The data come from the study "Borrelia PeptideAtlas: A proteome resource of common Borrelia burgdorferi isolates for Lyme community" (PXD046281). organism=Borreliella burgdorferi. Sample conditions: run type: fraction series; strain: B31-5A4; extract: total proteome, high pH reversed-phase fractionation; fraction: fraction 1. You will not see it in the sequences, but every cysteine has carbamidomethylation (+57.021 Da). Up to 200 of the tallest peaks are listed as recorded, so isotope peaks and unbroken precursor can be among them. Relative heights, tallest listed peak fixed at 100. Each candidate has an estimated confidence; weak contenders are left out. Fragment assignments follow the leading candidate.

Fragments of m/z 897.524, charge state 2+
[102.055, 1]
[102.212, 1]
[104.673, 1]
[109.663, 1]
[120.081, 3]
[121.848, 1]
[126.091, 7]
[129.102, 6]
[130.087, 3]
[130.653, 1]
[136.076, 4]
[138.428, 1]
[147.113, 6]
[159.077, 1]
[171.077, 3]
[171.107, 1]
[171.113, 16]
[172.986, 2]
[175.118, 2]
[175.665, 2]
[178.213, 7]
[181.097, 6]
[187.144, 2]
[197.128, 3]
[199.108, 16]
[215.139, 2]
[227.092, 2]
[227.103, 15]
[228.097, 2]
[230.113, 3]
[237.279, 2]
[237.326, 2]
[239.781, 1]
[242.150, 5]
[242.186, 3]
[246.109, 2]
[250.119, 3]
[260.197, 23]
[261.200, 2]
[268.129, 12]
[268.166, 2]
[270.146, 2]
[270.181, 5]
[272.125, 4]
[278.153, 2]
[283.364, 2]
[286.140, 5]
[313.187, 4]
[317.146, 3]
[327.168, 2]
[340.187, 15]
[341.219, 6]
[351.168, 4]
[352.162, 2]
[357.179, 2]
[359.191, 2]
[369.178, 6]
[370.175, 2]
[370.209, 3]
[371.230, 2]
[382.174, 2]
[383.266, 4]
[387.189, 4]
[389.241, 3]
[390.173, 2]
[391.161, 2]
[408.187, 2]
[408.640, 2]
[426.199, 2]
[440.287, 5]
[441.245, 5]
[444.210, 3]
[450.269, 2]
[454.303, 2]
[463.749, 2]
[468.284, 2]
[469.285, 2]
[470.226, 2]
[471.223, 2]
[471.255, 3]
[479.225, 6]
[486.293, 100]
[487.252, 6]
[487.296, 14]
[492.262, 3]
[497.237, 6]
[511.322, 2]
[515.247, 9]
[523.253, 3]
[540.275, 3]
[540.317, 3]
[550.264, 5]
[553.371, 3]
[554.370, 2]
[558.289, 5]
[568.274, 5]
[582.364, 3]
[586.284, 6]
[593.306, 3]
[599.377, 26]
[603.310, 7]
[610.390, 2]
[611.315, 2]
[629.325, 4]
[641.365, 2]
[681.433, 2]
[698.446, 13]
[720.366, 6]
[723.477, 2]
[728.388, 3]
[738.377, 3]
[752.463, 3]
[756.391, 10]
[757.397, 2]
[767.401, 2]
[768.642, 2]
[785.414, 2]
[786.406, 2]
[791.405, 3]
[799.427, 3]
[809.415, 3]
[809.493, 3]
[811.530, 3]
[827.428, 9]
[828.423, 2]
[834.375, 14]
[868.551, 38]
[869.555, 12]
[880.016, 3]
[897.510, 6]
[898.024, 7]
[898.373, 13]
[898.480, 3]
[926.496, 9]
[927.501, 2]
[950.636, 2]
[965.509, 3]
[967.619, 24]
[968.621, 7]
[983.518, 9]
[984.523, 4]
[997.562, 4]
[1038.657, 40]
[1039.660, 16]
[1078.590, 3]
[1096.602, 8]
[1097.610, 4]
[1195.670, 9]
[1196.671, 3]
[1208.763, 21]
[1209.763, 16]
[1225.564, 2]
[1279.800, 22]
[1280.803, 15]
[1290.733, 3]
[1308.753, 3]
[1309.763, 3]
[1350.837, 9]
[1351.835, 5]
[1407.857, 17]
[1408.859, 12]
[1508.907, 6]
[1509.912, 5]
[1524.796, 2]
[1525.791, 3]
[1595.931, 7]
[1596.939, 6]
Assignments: y1 +K = 147.113 | y2 +L = 260.197 | y3 +E = 389.241 | y4 +P = 486.293 | y5 +L = 599.377 | y6 +V = 698.446 | y7 +L = 811.530 | y8 +G = 868.551 | y9 +V = 967.619 | y10 +A = 1038.657 | y11 +K[Acetyl] = 1208.763 | y12 +A = 1279.800 | y13 +A = 1350.837 | y14 +G = 1407.857 | y15 +T = 1508.907 | y16 +S = 1595.931 | b2 +PT = 199.108 | b3 +S = 286.140 | b4 +T = 387.189 | b5 +G = 444.210 | b6 +A = 515.247 | b7 +A = 586.284 | b8 +K[Acetyl] = 756.391 | b9 +A = 827.428 | b10 +V = 926.496 | b10++ = 463.749 | b11 +G = 983.518 | b11++ = 492.262 | b12 +L = 1096.602 | b13 +V = 1195.670 | b14 +L = 1308.753 | y1-H2O = 129.102 | y1-NH3 = 130.087 | y2-H2O = 242.186 | y3-H2O = 371.230 | y4-H2O = 468.284 | y10-NH3++ = 511.322 | b2-H2O = 181.097 | b3-H2O = 268.129 | b4-H2O = 369.178 | b5-H2O = 426.199 | b6-H2O = 497.237 | b7-H2O = 568.274 | b8-H2O = 738.377 | b9-H2O = 809.415 | b11-H2O = 965.509 | b12-H2O = 1078.590 | b14-H2O = 1290.733 | a2 = 171.113 | a4 = 359.191 | a6 = 487.252 | a7 = 558.289 | a8 = 728.388 | a9 = 799.427 | int(TG) = 159.077 | int(PE) = 227.103 | int(STG-H2O) = 228.097 | int(TGA) = 230.113 | int(AK[Acetyl]) = 242.150 | int(STG) = 246.109 | int(VGL) = 270.181 | int(AAK[Acetyl]) = 313.187 | int(STGA) = 317.146 | int(LPE) = 340.187 | int(K[Acetyl]AV) = 341.219 | int(GAAK[Acetyl]) = 370.209 | int(GLVL) = 383.266 | immonium E = 102.055 | immonium K(ac)-NH3 = 126.091 | y2 13C = 261.200 | b4-H2O 13C = 370.175 | y4 13C = 487.296 | b8 13C = 757.397 | b9 13C = 828.423 | y8 13C = 869.555 | b10 13C = 927.501 | y9 13C = 968.621 | b11 13C = 984.523 | y10 13C = 1039.660 | b12 13C = 1097.610 | b13 13C = 1196.671 | y11 13C = 1209.763 | y12 13C = 1280.803 | b14 13C = 1309.763 | y13 13C = 1351.835 | y14 13C = 1408.859 | y15 13C = 1509.912 | y16 13C = 1596.939
Potential peptides:
* PTSTGAAK[Acetyl]AVGLVLPELK - high, 99%
Modified residues: acetylation on K8
Calculated monoisotopic mass: 1793.0299 Da
Explained intensity: 77%
Cleavages seen: 16 of 17
Precursor neutral mass: 1793.033 Da
Stretches of unproven order: P1-T2